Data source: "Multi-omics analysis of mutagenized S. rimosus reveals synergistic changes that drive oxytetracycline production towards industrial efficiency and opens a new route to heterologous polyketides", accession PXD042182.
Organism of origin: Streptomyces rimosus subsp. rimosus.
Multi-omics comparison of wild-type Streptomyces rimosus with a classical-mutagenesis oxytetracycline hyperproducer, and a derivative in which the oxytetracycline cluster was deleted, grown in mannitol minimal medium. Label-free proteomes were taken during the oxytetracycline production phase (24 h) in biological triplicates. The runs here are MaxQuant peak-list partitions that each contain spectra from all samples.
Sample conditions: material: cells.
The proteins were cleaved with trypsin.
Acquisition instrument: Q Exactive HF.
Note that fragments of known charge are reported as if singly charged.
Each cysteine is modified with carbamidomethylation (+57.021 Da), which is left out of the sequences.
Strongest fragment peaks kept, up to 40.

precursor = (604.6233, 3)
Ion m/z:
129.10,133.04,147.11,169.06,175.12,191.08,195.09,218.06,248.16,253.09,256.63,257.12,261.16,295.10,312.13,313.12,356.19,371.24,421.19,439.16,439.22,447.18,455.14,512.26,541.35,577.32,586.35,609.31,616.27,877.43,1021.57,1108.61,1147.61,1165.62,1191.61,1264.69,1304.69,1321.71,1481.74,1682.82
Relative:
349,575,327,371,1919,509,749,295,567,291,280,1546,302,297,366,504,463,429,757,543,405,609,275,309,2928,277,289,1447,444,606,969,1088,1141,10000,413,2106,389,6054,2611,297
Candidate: EGGSCGVGSGGTAAHRPVR
Match probability: 99%
Mods: only the fixed ones; Intensity explained: 65%; Backbone bonds with an ion: 9 of 18; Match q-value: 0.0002; Source protein: Phosphoserine phosphatase RsbU (rsbU9, A0ABY3Z4P5); Location: 574-592; Organism: Streptomyces rimosus; Precursor neutral mass: 1810.848 Da
Ions assigned: imm. C(cam) at 133.04; b(2)-18 at 169.06; y(1) at 175.12; int. CG at 218.06; b(4)-18 at 313.12; y(3) at 371.24; y(10) at 1021.57; y(11) at 1108.61; y(12)-18 at 1147.61; y(12) at 1165.62; y(13) at 1264.69; y(14)-17 at 1304.69; y(14) at 1321.71; y(15) at 1481.74; y(18) at 1682.82